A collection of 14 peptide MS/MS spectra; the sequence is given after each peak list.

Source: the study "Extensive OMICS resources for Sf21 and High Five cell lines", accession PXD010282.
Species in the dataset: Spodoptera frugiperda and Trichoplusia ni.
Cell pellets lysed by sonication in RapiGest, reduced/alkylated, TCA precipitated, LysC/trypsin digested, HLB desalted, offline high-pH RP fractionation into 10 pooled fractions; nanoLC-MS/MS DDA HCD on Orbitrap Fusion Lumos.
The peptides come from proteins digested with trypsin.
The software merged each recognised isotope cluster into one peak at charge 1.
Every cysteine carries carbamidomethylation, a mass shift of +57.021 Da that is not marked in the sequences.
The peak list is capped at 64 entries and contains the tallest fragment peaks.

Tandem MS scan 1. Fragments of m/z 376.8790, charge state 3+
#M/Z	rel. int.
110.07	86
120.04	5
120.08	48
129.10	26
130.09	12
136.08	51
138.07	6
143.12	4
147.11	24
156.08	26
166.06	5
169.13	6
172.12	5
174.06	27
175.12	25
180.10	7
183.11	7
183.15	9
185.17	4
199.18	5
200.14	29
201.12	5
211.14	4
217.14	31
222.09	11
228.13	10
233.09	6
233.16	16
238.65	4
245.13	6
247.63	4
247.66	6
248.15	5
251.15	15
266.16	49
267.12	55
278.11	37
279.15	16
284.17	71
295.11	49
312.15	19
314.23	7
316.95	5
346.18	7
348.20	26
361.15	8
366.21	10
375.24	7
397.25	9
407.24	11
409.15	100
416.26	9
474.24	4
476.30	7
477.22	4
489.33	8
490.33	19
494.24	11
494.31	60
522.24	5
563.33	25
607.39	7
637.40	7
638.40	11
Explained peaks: {"y1": 147.11, "y2": 284.17, "y3": 397.25, "y4": 494.31, "y4²⁺": 247.66, "y5": 607.39, "b2": 295.11, "b3": 409.15, "b4": 522.24, "y1-H2O": 129.10, "y1-NH3": 130.09, "y2-H2O": 266.16, "y4-H2O": 476.30, "a2": 267.12, "a4": 494.24, "int(LP-CO)": 183.15, "int(NI-CO)": 200.14, "int(LP)": 211.14, "int(NI)": 228.13, "int(IH)": 251.15, "int(YN)": 278.11, "int(PIH)": 348.20, "immonium H": 110.07, "immonium Y": 136.08}
Best candidate: MYNILPIHK
Chance of being right: 99%

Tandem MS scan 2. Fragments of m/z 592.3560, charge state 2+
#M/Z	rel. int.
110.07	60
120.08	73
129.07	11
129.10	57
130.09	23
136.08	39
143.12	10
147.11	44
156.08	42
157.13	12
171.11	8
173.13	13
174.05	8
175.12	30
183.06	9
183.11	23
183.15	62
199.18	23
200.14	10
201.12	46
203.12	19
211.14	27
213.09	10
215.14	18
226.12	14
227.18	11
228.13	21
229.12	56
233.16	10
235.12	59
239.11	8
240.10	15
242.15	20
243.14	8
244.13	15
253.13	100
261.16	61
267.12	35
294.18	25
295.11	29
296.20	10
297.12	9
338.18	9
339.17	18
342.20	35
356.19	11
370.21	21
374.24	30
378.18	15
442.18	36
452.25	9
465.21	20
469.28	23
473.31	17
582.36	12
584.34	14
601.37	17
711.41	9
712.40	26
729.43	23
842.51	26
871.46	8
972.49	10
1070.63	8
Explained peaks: {"y1": 147.11, "y2": 261.16, "y3": 374.24, "y4": 473.31, "y5": 601.37, "y6": 729.43, "y7": 842.51, "y9": 1070.63, "b2": 229.12, "b3": 342.20, "b6": 711.41, "y1-H2O": 129.10, "y1-NH3": 130.09, "y2-NH3": 244.13, "y5-NH3": 584.34, "y6-NH3": 712.40, "a2": 201.12, "int(QQV)": 356.19, "int(LQQ)": 370.21, "int(LQQV)": 469.28}
Best candidate: LDILQQVINK
Chance of being right: 99%

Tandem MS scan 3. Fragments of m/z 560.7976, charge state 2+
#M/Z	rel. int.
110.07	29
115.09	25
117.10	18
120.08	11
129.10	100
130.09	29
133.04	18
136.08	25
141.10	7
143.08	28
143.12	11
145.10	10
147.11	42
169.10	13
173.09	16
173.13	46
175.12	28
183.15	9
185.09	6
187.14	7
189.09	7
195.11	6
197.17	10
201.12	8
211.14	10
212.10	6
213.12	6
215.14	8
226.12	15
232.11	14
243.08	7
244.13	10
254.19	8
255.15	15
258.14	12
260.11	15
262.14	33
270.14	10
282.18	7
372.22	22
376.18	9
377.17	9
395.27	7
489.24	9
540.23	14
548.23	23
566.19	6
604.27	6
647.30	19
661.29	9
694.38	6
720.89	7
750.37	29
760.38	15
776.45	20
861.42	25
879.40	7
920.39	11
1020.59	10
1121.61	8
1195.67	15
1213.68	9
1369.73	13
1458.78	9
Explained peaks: {"y1": 147.11, "y2": 262.14, "y3": 377.17, "y4": 540.23, "y6": 750.37, "y7": 879.40, "y1-H2O": 129.10, "y1-NH3": 130.09, "y2-H2O": 244.13, "b5-H2O²⁺": 282.18, "int(PLYD)": 489.24, "immonium Y": 136.08}
Best candidate: KIEPLYDDK
Chance of being right: 99%

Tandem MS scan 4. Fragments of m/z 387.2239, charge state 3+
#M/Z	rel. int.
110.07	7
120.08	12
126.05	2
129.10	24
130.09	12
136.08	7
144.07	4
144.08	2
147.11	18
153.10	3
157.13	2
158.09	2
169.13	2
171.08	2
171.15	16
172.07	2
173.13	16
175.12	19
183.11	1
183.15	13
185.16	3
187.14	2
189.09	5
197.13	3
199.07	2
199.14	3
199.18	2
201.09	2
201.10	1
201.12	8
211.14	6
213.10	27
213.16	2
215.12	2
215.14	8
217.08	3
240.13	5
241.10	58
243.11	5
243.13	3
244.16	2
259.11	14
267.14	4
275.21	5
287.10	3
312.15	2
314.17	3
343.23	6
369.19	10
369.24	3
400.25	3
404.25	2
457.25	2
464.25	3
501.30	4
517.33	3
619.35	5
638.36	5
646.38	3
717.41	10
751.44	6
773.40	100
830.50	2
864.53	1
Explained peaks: {"y1": 147.11, "y2": 275.21, "y3": 404.25, "y4": 517.33, "y5": 646.38, "y6": 717.41, "y7": 830.50, "b2": 243.13, "y1-H2O": 129.10, "y1-NH3": 130.09, "b3-H2O": 312.15, "a2": 215.14}
Best candidate: LESLAEIEKK
Chance of being right: 90%

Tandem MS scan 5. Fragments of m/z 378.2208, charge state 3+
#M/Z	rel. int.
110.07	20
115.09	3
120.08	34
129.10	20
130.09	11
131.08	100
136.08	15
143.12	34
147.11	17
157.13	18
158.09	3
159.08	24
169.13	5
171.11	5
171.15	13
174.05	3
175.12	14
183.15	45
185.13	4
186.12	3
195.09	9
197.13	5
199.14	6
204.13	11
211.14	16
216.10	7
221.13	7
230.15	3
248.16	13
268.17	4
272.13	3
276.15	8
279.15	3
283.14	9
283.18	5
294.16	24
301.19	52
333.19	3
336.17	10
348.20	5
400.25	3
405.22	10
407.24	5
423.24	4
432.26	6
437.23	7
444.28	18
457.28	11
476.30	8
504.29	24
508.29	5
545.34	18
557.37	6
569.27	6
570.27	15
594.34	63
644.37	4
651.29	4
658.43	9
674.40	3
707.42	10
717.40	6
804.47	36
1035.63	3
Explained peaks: {"y1": 147.11, "y2": 204.13, "y3": 301.19, "y4": 400.25, "y5": 457.28, "y6": 594.34, "y7": 707.42, "y8": 804.47, "b2": 159.08, "b3": 216.10, "y1-H2O": 129.10, "y1-NH3": 130.09, "y2-H2O": 186.12, "y3-H2O": 283.18, "a2": 131.08, "int(GL-CO)": 143.12, "int(VP-CO)": 169.13, "int(GL)": 171.11, "int(LP-CO)": 183.15, "int(HG)": 195.09, "int(VP)": 197.13, "int(LP)": 211.14, "int(GLP)": 268.17, "int(HGV)": 294.16, "int(PIH)": 348.20, "int(PIHG)": 405.22, "int(IHGV)": 407.24, "int(PIHGV)": 504.29, "immonium H": 110.07}
Best candidate: SAGLPIHGVPGK
Chance of being right: 99%

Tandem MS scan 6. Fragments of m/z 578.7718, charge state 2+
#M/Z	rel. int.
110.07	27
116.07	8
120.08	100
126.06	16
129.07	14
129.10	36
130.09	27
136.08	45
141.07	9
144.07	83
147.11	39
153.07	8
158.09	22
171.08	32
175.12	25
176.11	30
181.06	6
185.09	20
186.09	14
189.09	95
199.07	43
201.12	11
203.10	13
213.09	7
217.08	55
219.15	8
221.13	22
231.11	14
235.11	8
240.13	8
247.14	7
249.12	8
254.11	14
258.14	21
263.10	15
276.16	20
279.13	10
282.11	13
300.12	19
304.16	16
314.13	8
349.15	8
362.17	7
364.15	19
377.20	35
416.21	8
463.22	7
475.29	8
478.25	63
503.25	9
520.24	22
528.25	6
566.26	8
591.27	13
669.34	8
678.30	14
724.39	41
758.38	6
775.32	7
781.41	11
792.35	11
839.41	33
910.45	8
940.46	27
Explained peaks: {"y1": 147.11, "y2": 276.16, "y3": 377.20, "y4": 478.25, "y6": 724.39, "y7": 839.41, "y8": 940.46, "b2": 217.08, "y1-H2O": 129.10, "y1-NH3": 130.09, "y2-H2O": 258.14, "b2-H2O": 199.07, "b3-H2O": 300.12, "a2": 189.09, "int(TT-H2O)": 185.09, "int(VT)": 201.12, "int(TT)": 203.10, "int(FV-CO)": 219.15, "int(DF-CO)": 235.11, "int(FV)": 247.14, "int(DF)": 263.10, "int(DFV)": 362.17, "int(TDF)": 364.15, "int(TDFV)": 463.22, "immonium F": 120.08}
Best candidate: DTTDFVTTEK
Chance of being right: 99%

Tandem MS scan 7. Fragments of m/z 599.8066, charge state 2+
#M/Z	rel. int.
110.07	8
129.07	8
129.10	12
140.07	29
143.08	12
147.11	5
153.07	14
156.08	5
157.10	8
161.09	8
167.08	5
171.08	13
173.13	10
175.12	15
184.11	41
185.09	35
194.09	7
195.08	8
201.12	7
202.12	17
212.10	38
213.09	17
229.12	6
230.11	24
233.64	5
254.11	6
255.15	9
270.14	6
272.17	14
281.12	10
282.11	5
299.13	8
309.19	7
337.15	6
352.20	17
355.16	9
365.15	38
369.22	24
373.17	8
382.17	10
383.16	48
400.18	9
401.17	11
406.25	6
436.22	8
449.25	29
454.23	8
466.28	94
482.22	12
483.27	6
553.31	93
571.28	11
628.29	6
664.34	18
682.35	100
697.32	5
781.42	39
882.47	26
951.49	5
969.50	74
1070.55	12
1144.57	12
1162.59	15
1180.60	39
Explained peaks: {"y1": 175.12, "y2": 272.17, "y3": 369.22, "y4": 466.28, "y5": 553.31, "y6": 682.35, "y7": 781.42, "y8": 882.47, "y9": 969.50, "y10": 1070.55, "b2": 230.11, "y2-NH3": 255.15, "y3-NH3": 352.20, "y4-NH3": 449.25, "y6-H2O": 664.34, "y9-H2O": 951.49, "b2-H2O": 212.10, "b2-NH3": 213.09, "b3-H2O": 299.13, "b4-H2O": 400.18, "b4-NH3": 401.17, "b6-H2O": 628.29, "a2": 202.12, "int(SP-CO)": 157.10, "int(SP-H2O)": 167.08, "int(TV-CO)": 173.13, "int(SP)": 185.09, "int(TV)": 201.12, "int(VE)": 229.12}
Best candidate: QTSTVESPPPR
Chance of being right: 99%

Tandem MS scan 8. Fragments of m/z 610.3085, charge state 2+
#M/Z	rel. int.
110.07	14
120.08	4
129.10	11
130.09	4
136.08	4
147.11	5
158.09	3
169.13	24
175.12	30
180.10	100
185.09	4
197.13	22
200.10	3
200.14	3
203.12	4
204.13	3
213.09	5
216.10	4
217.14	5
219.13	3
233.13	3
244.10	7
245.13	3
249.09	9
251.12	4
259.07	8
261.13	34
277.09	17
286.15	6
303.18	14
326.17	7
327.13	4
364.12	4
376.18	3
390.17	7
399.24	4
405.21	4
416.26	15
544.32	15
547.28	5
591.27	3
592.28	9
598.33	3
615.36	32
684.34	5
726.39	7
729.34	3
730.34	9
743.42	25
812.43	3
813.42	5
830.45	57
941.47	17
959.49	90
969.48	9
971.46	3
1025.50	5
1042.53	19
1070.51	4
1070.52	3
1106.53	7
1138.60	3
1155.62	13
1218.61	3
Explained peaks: {"y1": 175.12, "y2": 303.18, "y3": 416.26, "y4": 544.32, "y5": 615.36, "y6": 743.42, "y7": 830.45, "y8": 959.49, "y9": 1106.53, "b2": 261.13, "b3": 390.17, "y1-NH3": 158.09, "y2-NH3": 286.15, "y3-NH3": 399.24, "y5-NH3": 598.33, "y6-NH3": 726.39, "y7-H2O": 812.43, "y7-NH3": 813.42, "y8-H2O": 941.47, "y9-CH4SO": 1042.53, "b2-CH4SO": 197.13, "b3-CH4SO": 326.17, "a2": 233.13, "int(QA)": 200.10, "int(SQ)": 216.10, "int(M(ox)E-CO)": 249.09, "int(M(ox)E-H2O)": 259.07, "int(M(ox)E)": 277.09, "int(M(ox)ES)": 364.12}
Best candidate: IM(ox)ESQAQLQR
Chance of being right: 99%

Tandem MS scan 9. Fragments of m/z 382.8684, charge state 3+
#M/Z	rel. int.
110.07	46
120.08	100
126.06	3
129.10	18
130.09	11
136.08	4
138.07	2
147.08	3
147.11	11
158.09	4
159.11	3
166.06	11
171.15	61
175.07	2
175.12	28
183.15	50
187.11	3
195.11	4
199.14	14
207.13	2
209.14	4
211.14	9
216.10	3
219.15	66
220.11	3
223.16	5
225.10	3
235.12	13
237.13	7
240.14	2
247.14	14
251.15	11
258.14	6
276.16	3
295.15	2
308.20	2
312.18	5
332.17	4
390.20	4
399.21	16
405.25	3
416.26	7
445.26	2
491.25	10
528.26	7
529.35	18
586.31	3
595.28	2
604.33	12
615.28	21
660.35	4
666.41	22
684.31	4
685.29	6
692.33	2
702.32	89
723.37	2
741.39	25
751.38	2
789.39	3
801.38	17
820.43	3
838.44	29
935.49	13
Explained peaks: {"y1": 175.12, "y2": 312.18, "y3": 399.21, "y4": 528.26, "y5": 615.28, "y6": 702.32, "y7": 801.38, "b2": 199.14, "y1-NH3": 158.09, "y2-NH3": 295.15, "y6-H2O": 684.31, "y6-NH3": 685.29, "a2": 171.15, "int(SS-CO)": 147.08, "int(VS-CO)": 159.11, "int(SS)": 175.07, "int(VS)": 187.11, "int(VF-CO)": 219.15, "int(SH)": 225.10, "int(VF)": 247.14, "immonium H": 110.07, "immonium F": 120.08}
Best candidate: VVFVSSESHR
Chance of being right: 99%

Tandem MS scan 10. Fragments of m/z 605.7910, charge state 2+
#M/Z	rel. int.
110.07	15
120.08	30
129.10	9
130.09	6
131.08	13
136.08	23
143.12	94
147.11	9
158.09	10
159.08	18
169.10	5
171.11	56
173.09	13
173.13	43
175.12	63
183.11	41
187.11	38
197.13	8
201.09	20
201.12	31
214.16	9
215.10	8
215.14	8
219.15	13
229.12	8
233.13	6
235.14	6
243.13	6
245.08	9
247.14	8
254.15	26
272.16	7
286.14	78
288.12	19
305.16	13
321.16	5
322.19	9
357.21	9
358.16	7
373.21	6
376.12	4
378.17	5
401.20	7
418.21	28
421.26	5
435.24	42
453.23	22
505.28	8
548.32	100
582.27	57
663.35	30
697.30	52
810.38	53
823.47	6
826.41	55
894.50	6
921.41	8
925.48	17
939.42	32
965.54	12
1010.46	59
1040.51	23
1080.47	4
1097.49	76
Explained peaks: {"y1": 175.12, "y2": 322.19, "y3": 453.23, "y4": 582.27, "y5": 697.30, "y6": 810.38, "y7": 939.42, "y8": 1010.46, "y9": 1097.49, "b2": 201.12, "b3": 272.16, "b4": 401.20, "y1-NH3": 158.09, "y2-NH3": 305.16, "y7-H2O": 921.41, "y9-NH3": 1080.47, "b2-H2O": 183.11, "b3-H2O": 254.15, "a2": 173.13, "a4": 373.21, "int(SA-CO)": 131.08, "int(SA)": 159.08, "int(AE-CO)": 173.09, "int(AE)": 201.09, "int(EI-CO)": 215.14, "int(ID)": 229.12, "int(EI)": 243.13, "int(DE)": 245.08, "int(SAE)": 288.12, "int(EID)": 358.16, "int(DEM)": 376.12, "immonium F": 120.08}
Best candidate: ISAEIDEMFR
Chance of being right: 99%

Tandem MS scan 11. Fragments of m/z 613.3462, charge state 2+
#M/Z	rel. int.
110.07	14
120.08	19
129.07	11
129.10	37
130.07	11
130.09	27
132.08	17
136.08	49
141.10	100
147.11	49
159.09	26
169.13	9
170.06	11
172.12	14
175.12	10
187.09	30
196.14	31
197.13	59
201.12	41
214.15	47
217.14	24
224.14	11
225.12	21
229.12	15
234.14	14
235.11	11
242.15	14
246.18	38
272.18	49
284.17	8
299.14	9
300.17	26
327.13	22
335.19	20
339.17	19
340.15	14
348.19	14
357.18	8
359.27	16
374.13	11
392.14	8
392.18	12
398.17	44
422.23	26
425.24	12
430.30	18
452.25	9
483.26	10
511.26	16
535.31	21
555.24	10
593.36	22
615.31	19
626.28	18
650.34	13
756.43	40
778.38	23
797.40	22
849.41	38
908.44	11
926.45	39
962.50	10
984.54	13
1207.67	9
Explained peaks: {"y1": 147.11, "y2": 246.18, "y3": 359.27, "y4": 430.30, "y5": 593.36, "y6": 756.43, "y8": 984.54, "b2": 242.15, "b3": 357.18, "y1-H2O": 129.10, "y1-NH3": 130.09, "b2-H2O": 224.14, "b2-NH3": 225.12, "b3-H2O": 339.17, "b3-NH3": 340.15, "b4-H2O": 452.25, "b5-H2O": 615.31, "b6-H2O": 778.38, "b7-H2O": 849.41, "b8-H2O": 962.50, "a2": 214.15, "int(YAI)": 348.19, "int(DIY)": 392.18, "int(YYA)": 398.17, "int(IYYA)": 511.26, "int(DIYY)": 555.24, "immonium Y": 136.08}
Best candidate: QLDIYYAIVK
Chance of being right: 99%

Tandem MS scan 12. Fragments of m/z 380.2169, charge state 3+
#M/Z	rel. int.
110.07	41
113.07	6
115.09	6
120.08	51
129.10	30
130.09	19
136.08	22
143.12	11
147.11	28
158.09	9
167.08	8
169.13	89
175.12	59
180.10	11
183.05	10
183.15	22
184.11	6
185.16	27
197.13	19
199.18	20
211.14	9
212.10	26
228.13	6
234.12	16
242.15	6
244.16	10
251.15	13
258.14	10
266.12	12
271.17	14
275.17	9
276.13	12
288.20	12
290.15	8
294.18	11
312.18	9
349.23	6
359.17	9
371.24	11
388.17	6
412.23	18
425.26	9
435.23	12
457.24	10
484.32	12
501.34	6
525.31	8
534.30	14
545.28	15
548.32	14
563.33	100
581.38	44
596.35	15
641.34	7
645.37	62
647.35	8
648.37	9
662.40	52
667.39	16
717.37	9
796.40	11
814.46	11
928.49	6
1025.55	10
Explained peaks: {"y1": 147.11, "y2": 275.17, "y3": 412.23, "y4": 525.31, "y5": 596.35, "y6": 667.39, "y7": 814.46, "y8": 928.49, "y9": 1025.55, "b2": 211.14, "y1-H2O": 129.10, "y1-NH3": 130.09, "y2-NH3": 258.14, "a2": 183.15, "int(PNF)": 359.17, "immonium H": 110.07, "immonium F": 120.08}
Best candidate: LPNFAALHQK
Chance of being right: 99%

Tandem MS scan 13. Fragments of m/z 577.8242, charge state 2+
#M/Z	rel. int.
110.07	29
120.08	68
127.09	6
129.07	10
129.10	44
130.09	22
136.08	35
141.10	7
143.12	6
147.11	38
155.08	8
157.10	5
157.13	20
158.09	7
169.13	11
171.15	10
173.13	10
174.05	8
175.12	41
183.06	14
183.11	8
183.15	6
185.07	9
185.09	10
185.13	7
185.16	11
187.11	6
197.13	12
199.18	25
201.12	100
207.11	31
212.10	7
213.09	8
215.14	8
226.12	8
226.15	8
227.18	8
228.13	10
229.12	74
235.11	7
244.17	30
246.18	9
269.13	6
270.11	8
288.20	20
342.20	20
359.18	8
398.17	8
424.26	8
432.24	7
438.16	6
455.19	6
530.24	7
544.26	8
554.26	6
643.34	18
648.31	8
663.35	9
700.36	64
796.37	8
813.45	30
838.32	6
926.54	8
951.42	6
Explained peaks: {"y1": 147.11, "y2": 246.18, "y4": 432.24, "y6": 643.34, "y7": 700.36, "y8": 813.45, "b2": 229.12, "b3": 342.20, "y1-H2O": 129.10, "y1-NH3": 130.09, "a2": 201.12, "int(GPN)": 269.13, "int(PNGE)": 398.17}
Best candidate: DIIIGPNGEVK
Chance of being right: 99%

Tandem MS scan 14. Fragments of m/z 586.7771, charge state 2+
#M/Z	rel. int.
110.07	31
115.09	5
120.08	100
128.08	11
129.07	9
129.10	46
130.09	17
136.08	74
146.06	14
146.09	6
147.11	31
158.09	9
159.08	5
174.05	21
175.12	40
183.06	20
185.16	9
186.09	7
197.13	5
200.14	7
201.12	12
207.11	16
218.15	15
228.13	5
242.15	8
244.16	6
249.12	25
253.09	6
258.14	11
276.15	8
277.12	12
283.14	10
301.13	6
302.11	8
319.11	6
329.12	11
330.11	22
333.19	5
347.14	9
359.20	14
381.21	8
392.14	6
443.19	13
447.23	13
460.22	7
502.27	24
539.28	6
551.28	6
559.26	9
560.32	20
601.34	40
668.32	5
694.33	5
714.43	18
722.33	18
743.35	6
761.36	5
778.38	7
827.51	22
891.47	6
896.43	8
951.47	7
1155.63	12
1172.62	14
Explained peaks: {"y1": 147.11, "y2": 218.15, "y3": 381.21, "y5": 539.28, "y6": 668.32, "y8": 896.43, "b2": 277.12, "b3": 392.14, "y1-H2O": 129.10, "y1-NH3": 130.09, "y2-H2O": 200.14, "y2-NH3": 201.12, "a2": 249.12, "immonium F": 120.08, "immonium Y": 136.08}
Best candidate: FEDLESAYAK
Chance of being right: 99%